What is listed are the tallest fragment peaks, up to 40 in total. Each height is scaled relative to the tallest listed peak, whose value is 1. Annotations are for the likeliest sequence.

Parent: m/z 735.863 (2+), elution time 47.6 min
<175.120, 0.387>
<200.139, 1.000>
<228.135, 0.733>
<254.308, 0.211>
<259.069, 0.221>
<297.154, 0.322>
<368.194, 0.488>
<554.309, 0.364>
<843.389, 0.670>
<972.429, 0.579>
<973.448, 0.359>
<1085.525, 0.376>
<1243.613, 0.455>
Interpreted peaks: a2 at 200.14, b2 at 228.14, y7 at 843.39, y8 at 972.43, b4-H2O at 368.19, y11 at 1243.61, y1 at 175.12, y9 at 1085.53, y4 at 554.31, b3-H2O at 297.15
First choice: NLSAIESSDIHER [0.99]
Chemical formula: C60H99N19O24; Calculated mass: 1469.7110 Da; Share of listed intensity explained: 87%; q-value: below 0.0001; Protein: UDP-N-acetylglucosamine 2-epimerase (cps4L, A0A0H2UNJ4); Species: Streptococcus pneumoniae; Neutral mass: 1469.711 Da

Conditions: The biological material was derived from Streptococcus pneumoniae TIGR4. Sample details: strain: TIGR4; material: purified 70S ribosome; extract: in-gel trypsin digest, three gel slices. enzyme=trypsin. The experiment used Q Exactive HF as its mass spectrometer.